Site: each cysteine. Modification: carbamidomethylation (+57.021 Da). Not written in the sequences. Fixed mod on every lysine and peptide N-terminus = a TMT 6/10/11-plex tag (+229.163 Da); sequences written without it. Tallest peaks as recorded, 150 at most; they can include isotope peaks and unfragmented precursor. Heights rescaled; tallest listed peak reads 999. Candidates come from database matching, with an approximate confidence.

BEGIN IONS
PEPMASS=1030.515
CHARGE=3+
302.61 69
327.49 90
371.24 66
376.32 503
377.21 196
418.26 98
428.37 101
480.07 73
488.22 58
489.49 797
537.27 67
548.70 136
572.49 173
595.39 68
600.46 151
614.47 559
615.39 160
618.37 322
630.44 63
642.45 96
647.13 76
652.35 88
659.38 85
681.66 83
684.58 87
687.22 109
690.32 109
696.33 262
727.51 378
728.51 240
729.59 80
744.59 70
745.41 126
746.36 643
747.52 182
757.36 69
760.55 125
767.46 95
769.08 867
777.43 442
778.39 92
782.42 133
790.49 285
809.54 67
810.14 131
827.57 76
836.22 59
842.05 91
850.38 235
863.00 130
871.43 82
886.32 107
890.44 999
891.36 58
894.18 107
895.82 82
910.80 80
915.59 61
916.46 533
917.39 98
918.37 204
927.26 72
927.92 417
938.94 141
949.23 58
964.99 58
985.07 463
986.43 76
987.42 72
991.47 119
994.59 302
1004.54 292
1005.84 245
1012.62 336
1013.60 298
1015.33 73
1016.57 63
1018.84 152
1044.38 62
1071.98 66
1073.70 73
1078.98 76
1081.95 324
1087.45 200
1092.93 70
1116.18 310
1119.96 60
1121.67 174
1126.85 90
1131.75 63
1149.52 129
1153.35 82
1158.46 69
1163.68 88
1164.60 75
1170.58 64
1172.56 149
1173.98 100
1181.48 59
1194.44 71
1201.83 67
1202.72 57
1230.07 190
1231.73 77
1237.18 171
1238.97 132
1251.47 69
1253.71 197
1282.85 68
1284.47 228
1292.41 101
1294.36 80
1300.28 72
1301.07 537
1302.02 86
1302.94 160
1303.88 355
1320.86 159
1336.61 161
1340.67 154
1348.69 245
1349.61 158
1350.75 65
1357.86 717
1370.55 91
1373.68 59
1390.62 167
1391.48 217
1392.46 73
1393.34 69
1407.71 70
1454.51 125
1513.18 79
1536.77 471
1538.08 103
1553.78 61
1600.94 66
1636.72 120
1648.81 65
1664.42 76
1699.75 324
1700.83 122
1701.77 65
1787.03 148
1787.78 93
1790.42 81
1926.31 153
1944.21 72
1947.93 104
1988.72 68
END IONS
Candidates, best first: {"STPVLYNCENEYSCINGIQELK": "99%"}
Calculated mass: 3088.5251 Da; Share of listed intensity explained: 48%; Cleavages seen: 16 of 21; Protein's organism: Saccharomyces cerevisiae; Observed mass: 3088.523 Da; Order not fixed by the main ion series: S1-T2, P3-V4, C8-N10, I15-N16
Ion assignments: 376.32 y1 | 418.26 b2 | 489.49 y2 | 572.49 y8++ | 600.46 y3-H2O | 614.47 b4 | 615.39 b4 M+1 | 618.37 y3 | 652.35 y9++ | 727.51 b5 | 746.36 y4 | 747.52 y4 M+1 | 769.08 b11++ | 777.43 y11++ | 842.05 y12++ | 850.38 b12++ | 890.44 b6 | 891.36 b6 M+1 | 894.18 b13++ | 916.46 y6 | 917.39 y6 M+1 | 964.99 b14-H2O++ | 1004.54 b7 | 1087.45 b16++ | 1116.18 b17++ | 1163.68 b18-H2O++ | 1172.56 b18++ | 1238.97 y18++ | 1301.07 b20++ | 1303.88 y9 | 1336.61 y20++ | 1348.69 b21-H2O++ | 1357.86 b21++ | 1373.68 y10-NH3 | 1390.62 y10 or b10-NH3 | 1407.71 b10 | 1536.77 b11 | 1553.78 y11 | 1699.75 b12 | 1700.83 b12 M+1

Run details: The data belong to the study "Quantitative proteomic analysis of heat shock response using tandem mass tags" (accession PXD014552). Sample origin: Saccharomyces cerevisiae. Yeast proteome changes during the heat shock response were quantified with TMT 2-plex labelling to assess the precision of peptide-level quantitation using multinotch MS3. Each labelled mix combines two conditions, was fractionated by basic-pH reversed-phase chromatography, and was analysed as a series of fractions; three such experiments were run. The sample: run type: fraction series; method: TMT 2-plex, multinotch SPS-MS3, Orbitrap Fusion; fraction: super-fraction 2. Fragment m/z values are accurate only to about 0.5.